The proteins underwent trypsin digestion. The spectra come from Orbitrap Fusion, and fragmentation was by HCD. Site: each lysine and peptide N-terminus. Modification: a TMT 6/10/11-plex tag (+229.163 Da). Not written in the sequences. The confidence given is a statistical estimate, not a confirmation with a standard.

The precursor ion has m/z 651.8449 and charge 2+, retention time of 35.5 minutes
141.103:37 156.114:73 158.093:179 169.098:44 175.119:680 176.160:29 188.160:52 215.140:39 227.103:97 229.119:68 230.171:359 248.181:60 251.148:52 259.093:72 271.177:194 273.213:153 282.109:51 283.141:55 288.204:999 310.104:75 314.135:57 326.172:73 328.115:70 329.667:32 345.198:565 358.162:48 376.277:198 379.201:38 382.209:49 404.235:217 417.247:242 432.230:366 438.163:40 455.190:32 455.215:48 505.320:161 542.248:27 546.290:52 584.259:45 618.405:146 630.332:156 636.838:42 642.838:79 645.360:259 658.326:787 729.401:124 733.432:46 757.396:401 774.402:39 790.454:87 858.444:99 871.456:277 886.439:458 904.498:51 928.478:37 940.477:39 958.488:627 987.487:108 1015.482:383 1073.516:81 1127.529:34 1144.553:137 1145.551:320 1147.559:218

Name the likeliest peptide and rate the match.
DSPEVEELR
Match confidence: high
Alternatives: n/a

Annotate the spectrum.
288.204 = y2, 658.326 = b4, 175.119 = y1, 958.488 = y8, 345.198 = b1, 886.439 = b6, 757.396 = b5, 1015.482 = b7, 432.230 = b2, 230.171 = cleaved tag, 871.456 = y7, 645.360 = y5, 417.247 = y3, 404.235 = a2, 271.177 = y2-17, 158.093 = y1-17, 630.332 = a4, 729.401 = a5, 987.487 = a7, 858.444 = a6, 227.103 = int(PE), 642.838 = parent-18^2+, 326.172 = int(PEV), 259.093 = int(EE), 229.119 = int(EV), 314.135 = int(SPE), 546.290 = y4, 455.215 = int(PEVE), 358.162 = int(EVE), 584.259 = int(PEVEE), 940.477 = y8-18, 774.402 = y6

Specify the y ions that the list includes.
y1, y2, y3, y4, y5, y6, y7 and y8.